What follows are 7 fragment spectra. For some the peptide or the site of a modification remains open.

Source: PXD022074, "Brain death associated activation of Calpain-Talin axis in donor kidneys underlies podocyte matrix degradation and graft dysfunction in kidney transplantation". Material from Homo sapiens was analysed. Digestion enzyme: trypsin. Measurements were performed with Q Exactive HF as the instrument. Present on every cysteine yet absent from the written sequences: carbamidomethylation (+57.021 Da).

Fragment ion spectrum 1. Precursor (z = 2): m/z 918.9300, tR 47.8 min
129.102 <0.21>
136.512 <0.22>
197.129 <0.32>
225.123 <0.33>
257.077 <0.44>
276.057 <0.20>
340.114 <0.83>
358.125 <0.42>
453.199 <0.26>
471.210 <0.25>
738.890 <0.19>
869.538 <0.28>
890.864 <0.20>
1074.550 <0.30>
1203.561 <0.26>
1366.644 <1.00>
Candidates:
1) [+26.0157]-DDTIYEDEDVKEAIR 35%
Fragment ions:
129.102 <0.21> unknown
136.512 <0.22> unknown
197.129 <0.32> unknown
225.123 <0.33> unknown
257.077 <0.44> b2+
276.057 <0.20> unknown
340.114 <0.83> b3-H2O+
358.125 <0.42> b3+
453.199 <0.26> b4-H2O+
471.210 <0.25> b4+
738.890 <0.19> unknown
869.538 <0.28> unknown
890.864 <0.20> unknown
1074.550 <0.30> y9+
1203.561 <0.26> unknown
1366.644 <1.00> y11+

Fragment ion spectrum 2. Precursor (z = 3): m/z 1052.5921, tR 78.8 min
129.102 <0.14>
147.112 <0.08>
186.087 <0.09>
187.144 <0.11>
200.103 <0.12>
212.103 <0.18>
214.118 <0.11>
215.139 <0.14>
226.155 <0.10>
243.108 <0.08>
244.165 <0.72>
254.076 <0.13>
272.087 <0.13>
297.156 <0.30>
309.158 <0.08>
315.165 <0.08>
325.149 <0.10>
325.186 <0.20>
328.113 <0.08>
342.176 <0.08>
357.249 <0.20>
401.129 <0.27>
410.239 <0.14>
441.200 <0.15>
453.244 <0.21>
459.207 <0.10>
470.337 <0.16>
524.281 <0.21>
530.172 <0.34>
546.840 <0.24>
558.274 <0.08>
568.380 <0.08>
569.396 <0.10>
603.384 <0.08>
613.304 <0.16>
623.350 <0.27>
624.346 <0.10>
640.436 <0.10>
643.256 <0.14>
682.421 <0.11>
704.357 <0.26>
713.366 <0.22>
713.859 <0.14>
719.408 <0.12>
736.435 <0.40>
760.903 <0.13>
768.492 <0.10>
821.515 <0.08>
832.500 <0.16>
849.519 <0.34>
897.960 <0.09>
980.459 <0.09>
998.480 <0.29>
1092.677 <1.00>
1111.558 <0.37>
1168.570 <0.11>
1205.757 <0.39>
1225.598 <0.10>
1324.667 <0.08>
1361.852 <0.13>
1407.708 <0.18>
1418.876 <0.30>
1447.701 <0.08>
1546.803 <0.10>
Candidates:
1) [+42.0106]-NDEELNKLLGGVTIAQGGVLPNIQAVLLPK 85%
Calculated mass: 3154.7602 Da | Share of listed intensity explained: 76% | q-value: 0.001 | Order taken from the database: N1-D2, N6-L8, I14-Q16, G18-V19, P21-I23
Fragment ions:
129.102 <0.14> y1-H2O+
147.112 <0.08> y1+
186.087 <0.09> int. QG
187.144 <0.11> int. TI-CO
200.103 <0.12> int. AQ
212.103 <0.18> int. PN
214.118 <0.11> int. GGV
215.139 <0.14> int. TI
226.155 <0.10> y2-H2O+
243.108 <0.08> int. QGG
244.165 <0.72> y2+
254.076 <0.13> b2-H2O+
272.087 <0.13> b2+
297.156 <0.30> unknown
309.158 <0.08> unknown
315.165 <0.08> int. GGVT
325.149 <0.10> unknown
325.186 <0.20> int. LPN
328.113 <0.08> unknown
342.176 <0.08> int. QGGV
357.249 <0.20> y3+
401.129 <0.27> b3+
410.239 <0.14> unknown
441.200 <0.15> unknown
453.244 <0.21> int. PNIQ
459.207 <0.10> unknown
470.337 <0.16> y4+
524.281 <0.21> int. PNIQA
530.172 <0.34> b4+
546.840 <0.24> y10++
558.274 <0.08> unknown
568.380 <0.08> unknown
569.396 <0.10> y5+
603.384 <0.08> y11++
613.304 <0.16> b11++
623.350 <0.27> int. PNIQAV
624.346 <0.10> unknown
640.436 <0.10> y6+
643.256 <0.14> b5+
682.421 <0.11> unknown
704.357 <0.26> b13-H2O++
713.366 <0.22> b13++
713.859 <0.14> unknown
719.408 <0.12> unknown
736.435 <0.40> unknown
760.903 <0.13> b14-H2O++
768.492 <0.10> y7+
821.515 <0.08> unknown
832.500 <0.16> unknown
849.519 <0.34> unknown
897.960 <0.09> b17++
980.459 <0.09> b8-H2O+
998.480 <0.29> b8+
1092.677 <1.00> y10+
1111.558 <0.37> b9+
1168.570 <0.11> b10+
1205.757 <0.39> y11+
1225.598 <0.10> b11+
1324.667 <0.08> b12+
1361.852 <0.13> y13+
1407.708 <0.18> b13-H2O+
1418.876 <0.30> y14+
1447.701 <0.08> unknown
1546.803 <0.10> unknown

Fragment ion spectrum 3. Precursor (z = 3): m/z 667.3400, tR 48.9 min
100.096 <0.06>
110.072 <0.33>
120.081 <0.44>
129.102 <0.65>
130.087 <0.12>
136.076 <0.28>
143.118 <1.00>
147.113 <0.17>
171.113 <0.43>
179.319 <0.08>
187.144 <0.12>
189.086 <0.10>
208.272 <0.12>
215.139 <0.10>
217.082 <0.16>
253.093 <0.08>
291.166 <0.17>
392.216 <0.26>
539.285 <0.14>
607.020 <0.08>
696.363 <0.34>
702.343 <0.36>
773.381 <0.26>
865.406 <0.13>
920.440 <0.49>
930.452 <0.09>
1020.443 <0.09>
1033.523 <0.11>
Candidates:
1) AVEQHN[+0.9840]GKTIFAYFTGSK as its M+1 isotope 75%
2) AVEQHNGKTIFAYFTGSK as its M+2 isotope 10%
Either deamidation, or the instrument picked a heavier isotope.
Fragment ions, taking the likeliest candidate:
100.096 <0.06> unknown
110.072 <0.33> immonium H
120.081 <0.44> immonium F
129.102 <0.65> y1-H2O+
130.087 <0.12> y1-NH3+
136.076 <0.28> immonium Y
143.118 <1.00> a2+
147.113 <0.17> y1+
171.113 <0.43> b2+
179.319 <0.08> unknown
187.144 <0.12> int. TI-CO
189.086 <0.10> unknown
208.272 <0.12> unknown
215.139 <0.10> int. TI
217.082 <0.16> unknown
253.093 <0.08> int. HN[+0.9840]
291.166 <0.17> y3+
392.216 <0.26> y4+
539.285 <0.14> y5+
607.020 <0.08> unknown
696.363 <0.34> unknown
702.343 <0.36> y6+
773.381 <0.26> y7+
865.406 <0.13> b8+
920.440 <0.49> y8+
930.452 <0.09> unknown
1020.443 <0.09> unknown
1033.523 <0.11> y9+

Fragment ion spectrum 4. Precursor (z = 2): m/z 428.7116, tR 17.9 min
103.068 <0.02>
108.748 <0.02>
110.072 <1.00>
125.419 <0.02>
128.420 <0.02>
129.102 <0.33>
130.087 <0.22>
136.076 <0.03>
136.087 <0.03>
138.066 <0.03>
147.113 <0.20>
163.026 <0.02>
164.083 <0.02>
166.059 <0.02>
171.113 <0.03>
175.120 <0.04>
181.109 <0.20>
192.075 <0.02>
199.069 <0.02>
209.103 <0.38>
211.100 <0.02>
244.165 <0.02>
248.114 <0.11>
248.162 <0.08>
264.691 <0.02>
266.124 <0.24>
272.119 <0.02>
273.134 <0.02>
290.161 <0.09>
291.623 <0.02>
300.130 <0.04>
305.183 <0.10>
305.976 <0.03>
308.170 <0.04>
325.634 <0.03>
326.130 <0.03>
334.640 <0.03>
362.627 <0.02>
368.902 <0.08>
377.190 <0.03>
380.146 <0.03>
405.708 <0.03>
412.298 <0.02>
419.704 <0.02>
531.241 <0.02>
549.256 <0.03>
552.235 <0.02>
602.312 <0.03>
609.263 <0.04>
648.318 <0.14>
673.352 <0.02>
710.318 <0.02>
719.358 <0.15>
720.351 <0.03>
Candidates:
1) HAVS[+27.9949]EGTK 85%
Calculated mass: 855.4086 Da | Share of listed intensity explained: 78% | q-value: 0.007 | Order taken from the database: S4-E5
Fragment ions:
103.068 <0.02> unknown
108.748 <0.02> unknown
110.072 <1.00> immonium H
125.419 <0.02> unknown
128.420 <0.02> unknown
129.102 <0.33> y1-H2O+
130.087 <0.22> y1-NH3+
136.076 <0.03> unknown
136.087 <0.03> unknown
138.066 <0.03> unknown
147.113 <0.20> y1+
163.026 <0.02> unknown
164.083 <0.02> unknown
166.059 <0.02> unknown
171.113 <0.03> int. AV
175.120 <0.04> unknown
181.109 <0.20> a2+
192.075 <0.02> unknown
199.069 <0.02> unknown
209.103 <0.38> b2+
211.100 <0.02> unknown
244.165 <0.02> unknown
248.114 <0.11> unknown
248.162 <0.08> y2+
264.691 <0.02> unknown
266.124 <0.24> y5-H2O++
272.119 <0.02> unknown
273.134 <0.02> unknown
290.161 <0.09> b3-H2O+
291.623 <0.02> unknown
300.130 <0.04> unknown
305.183 <0.10> y3+
305.976 <0.03> unknown
308.170 <0.04> b3+
325.634 <0.03> unknown
326.130 <0.03> unknown
334.640 <0.03> unknown
362.627 <0.02> unknown
368.902 <0.08> unknown
377.190 <0.03> unknown
380.146 <0.03> unknown
405.708 <0.03> unknown
412.298 <0.02> unknown
419.704 <0.02> p-H2O++
531.241 <0.02> y5-H2O+
549.256 <0.03> y5+
552.235 <0.02> b5+
602.312 <0.03> unknown
609.263 <0.04> b6+
648.318 <0.14> y6+
673.352 <0.02> unknown
710.318 <0.02> b7+
719.358 <0.15> y7+
720.351 <0.03> unknown

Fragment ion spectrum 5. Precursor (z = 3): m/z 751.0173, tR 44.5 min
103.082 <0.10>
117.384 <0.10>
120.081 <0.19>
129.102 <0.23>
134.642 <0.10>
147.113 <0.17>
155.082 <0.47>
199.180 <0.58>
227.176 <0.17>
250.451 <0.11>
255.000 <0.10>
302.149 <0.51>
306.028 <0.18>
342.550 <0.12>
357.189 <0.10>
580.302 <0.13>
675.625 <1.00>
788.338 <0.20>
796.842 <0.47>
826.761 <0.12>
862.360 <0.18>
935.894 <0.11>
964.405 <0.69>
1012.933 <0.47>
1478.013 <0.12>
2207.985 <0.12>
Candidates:
1) IIPGFMCQGGDFTRHN[+0.9840]GTGGK 85%
Calculated mass: 2250.0310 Da | Share of listed intensity explained: 77% | Order taken from the database: C7-G20
Fragment ions:
103.082 <0.10> unknown
117.384 <0.10> unknown
120.081 <0.19> immonium F
129.102 <0.23> y1-H2O+
134.642 <0.10> unknown
147.113 <0.17> y1+
155.082 <0.47> int. PG
199.180 <0.58> a2+
227.176 <0.17> b2+
250.451 <0.11> unknown
255.000 <0.10> unknown
302.149 <0.51> int. PGF
306.028 <0.18> unknown
342.550 <0.12> unknown
357.189 <0.10> unknown
580.302 <0.13> unknown
675.625 <1.00> y19+++
788.338 <0.20> unknown
796.842 <0.47> y15++
826.761 <0.12> unknown
862.360 <0.18> y16++
935.894 <0.11> y17++
964.405 <0.69> y18++
1012.933 <0.47> y19++
1478.013 <0.12> unknown
2207.985 <0.12> unknown

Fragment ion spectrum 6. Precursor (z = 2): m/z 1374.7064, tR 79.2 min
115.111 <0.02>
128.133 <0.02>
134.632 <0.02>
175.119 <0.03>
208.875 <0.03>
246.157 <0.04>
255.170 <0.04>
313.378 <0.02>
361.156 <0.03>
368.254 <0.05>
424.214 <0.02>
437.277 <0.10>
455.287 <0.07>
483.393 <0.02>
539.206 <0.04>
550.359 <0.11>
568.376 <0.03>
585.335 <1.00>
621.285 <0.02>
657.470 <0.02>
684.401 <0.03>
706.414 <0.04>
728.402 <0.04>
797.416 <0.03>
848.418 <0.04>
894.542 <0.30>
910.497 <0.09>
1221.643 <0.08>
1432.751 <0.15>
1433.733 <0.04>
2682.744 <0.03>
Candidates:
1) [+42.0106]-VLLSICSLLCDPNPDDPLVPEIAR 90%
Calculated mass: 2747.3874 Da | Share of listed intensity explained: 86% | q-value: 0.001 | Order taken from the database: V1-L2, S7-D11, P12-N13, P14-D16, P17-L18, P20-I22
Fragment ions:
115.111 <0.02> unknown
128.133 <0.02> unknown
134.632 <0.02> unknown
175.119 <0.03> y1+
208.875 <0.03> unknown
246.157 <0.04> y2+
255.170 <0.04> b2+
313.378 <0.02> unknown
361.156 <0.03> int. SIC
368.254 <0.05> b3+
424.214 <0.02> unknown
437.277 <0.10> b4-H2O+
455.287 <0.07> b4+
483.393 <0.02> unknown
539.206 <0.04> unknown
550.359 <0.11> b5-H2O+
568.376 <0.03> b5+
585.335 <1.00> y5+
621.285 <0.02> unknown
657.470 <0.02> unknown
684.401 <0.03> y6+
706.414 <0.04> unknown
728.402 <0.04> b6+
797.416 <0.03> b7-H2O+
848.418 <0.04> unknown
894.542 <0.30> y8+
910.497 <0.09> b8-H2O+
1221.643 <0.08> y11+
1432.751 <0.15> y13+
1433.733 <0.04> unknown
2682.744 <0.03> unknown

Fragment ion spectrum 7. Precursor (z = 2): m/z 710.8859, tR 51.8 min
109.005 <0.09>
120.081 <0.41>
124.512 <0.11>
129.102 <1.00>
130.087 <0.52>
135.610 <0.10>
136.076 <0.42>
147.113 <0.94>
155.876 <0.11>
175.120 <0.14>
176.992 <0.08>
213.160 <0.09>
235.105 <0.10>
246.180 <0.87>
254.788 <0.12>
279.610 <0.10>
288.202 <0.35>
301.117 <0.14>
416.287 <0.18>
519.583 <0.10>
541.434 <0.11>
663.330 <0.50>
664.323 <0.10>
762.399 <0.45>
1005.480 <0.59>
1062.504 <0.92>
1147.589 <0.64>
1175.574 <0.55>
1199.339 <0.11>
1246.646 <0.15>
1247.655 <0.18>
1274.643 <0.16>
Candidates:
1) [+26.0157]-RFSM[+15.9949]VVQDGIVK 65%
Fragment ions:
109.005 <0.09> unknown
120.081 <0.41> immonium F
124.512 <0.11> unknown
129.102 <1.00> y1-H2O+
130.087 <0.52> y1-NH3+
135.610 <0.10> unknown
136.076 <0.42> unknown
147.113 <0.94> y1+
155.876 <0.11> unknown
175.120 <0.14> unknown
176.992 <0.08> unknown
213.160 <0.09> int. IV
235.105 <0.10> unknown
246.180 <0.87> y2+
254.788 <0.12> unknown
279.610 <0.10> unknown
288.202 <0.35> unknown
301.117 <0.14> int. QDG
416.287 <0.18> y4+
519.583 <0.10> unknown
541.434 <0.11> unknown
663.330 <0.50> b5+
664.323 <0.10> unknown
762.399 <0.45> b6+
1005.480 <0.59> b8+
1062.504 <0.92> b9+
1147.589 <0.64> a10+
1175.574 <0.55> b10+
1199.339 <0.11> unknown
1246.646 <0.15> unknown
1247.655 <0.18> unknown
1274.643 <0.16> b11+